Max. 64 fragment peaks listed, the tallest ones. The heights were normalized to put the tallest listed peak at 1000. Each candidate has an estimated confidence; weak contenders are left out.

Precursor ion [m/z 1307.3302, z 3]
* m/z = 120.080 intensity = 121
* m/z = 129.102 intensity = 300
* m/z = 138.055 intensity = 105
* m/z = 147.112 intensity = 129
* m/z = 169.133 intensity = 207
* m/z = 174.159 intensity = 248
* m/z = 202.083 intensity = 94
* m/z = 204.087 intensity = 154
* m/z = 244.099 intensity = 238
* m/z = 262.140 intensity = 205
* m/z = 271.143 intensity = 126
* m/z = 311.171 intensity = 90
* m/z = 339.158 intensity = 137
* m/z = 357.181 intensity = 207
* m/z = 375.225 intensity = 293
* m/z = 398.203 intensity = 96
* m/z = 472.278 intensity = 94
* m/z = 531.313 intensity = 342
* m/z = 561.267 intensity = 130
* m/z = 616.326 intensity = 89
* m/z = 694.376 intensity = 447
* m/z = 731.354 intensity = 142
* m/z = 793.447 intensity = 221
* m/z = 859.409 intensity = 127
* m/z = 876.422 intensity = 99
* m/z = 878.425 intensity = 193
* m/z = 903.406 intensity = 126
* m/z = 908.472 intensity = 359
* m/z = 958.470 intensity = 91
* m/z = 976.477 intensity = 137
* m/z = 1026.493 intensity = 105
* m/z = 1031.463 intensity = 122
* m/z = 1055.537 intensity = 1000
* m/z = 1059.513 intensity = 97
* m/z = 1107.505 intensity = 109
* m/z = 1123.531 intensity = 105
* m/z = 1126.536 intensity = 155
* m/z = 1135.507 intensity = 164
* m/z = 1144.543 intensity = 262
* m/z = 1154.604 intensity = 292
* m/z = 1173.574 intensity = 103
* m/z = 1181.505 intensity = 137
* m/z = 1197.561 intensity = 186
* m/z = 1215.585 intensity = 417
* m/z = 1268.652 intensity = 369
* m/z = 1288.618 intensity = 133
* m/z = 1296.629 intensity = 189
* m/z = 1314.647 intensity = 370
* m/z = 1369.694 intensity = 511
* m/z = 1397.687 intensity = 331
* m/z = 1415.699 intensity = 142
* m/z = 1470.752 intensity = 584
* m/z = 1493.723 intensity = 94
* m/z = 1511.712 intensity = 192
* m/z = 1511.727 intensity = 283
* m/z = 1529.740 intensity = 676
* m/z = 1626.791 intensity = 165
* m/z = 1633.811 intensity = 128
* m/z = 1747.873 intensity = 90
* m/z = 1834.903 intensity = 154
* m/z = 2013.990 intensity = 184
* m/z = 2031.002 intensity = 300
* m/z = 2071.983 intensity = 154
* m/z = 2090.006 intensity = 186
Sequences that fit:
1. FVKENLFFTHQLAVTNPVSNYTTNVFDVYGVIDK (prob. 0.99)
Theoretical neutral mass: 3918.9832 Da; Mass error: -3.7 ppm; Explained intensity: 50%; Bonds covered: 18 of 33; Peptide ends: one end was not made by the enzyme; Order taken from the database: F1-T9, H10-V14, T15-N16, P17-V18, G30-V31
Fragment assignments:
120.080,imm(F)
129.102,y1-H2O
147.112,y1
202.083,int(SN)
262.140,y2
311.171,int(NPV)
375.225,y3
398.203,int(NPVS)
531.313,y5
561.267,int(PVSNY)
694.376,y6
793.447,y7
908.472,y8
958.470,y17-H2O^2
1055.537,y9
1123.531,y20^2
1154.604,y10
1268.652,y11
1369.694,y12
1397.687,y25^2
1470.752,y13
1633.811,y14
1747.873,y15
1834.903,y16
2013.990,y18-NH3
2031.002,y18

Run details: The protease used was trypsin.